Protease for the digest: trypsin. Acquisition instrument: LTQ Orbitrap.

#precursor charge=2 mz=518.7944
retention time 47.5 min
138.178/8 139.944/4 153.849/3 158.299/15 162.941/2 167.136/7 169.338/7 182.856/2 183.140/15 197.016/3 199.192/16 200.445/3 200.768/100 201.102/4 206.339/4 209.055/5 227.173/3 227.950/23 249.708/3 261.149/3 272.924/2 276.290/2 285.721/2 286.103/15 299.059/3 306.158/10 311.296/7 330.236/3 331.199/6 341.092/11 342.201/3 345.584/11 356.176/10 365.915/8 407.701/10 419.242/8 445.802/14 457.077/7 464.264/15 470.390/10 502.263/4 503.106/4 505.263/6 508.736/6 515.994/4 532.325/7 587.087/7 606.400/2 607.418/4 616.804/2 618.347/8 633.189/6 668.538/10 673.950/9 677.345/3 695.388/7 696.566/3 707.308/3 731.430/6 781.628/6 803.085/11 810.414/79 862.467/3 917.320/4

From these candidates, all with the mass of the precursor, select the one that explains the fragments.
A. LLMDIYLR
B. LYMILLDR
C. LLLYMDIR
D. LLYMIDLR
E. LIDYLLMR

Select E (LIDYLLMR).

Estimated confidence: 0.99
Peak annotations: b2 (227.173), y2 (306.158), b3 (342.201), y3 (419.242), b4 (505.263), y4 (532.325), b5 (618.347), y5 (695.388), b6 (731.430), y6 (810.414), b7 (862.467)